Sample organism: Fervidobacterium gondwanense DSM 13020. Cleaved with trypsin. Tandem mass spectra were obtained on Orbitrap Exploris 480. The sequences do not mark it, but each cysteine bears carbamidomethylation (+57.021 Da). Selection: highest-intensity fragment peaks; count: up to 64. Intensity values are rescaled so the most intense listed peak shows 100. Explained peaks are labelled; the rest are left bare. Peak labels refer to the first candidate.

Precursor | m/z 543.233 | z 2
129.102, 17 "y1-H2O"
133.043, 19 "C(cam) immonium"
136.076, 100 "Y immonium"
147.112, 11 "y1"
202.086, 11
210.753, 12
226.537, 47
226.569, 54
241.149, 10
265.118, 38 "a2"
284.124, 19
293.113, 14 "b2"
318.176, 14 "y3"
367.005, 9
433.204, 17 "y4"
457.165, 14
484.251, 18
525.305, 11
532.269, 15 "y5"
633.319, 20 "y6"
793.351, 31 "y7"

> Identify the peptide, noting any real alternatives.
{"YECTVDGNK": 0.99}

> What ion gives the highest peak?
For m/z 136.076, the assignment is Y immonium: the immonium ion of tyrosine.

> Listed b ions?
b2.

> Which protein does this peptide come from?
Succinyl-diaminopimelate desuccinylase (SAMN02745226_01024, A0A1M7SL52), residues 248 to 256.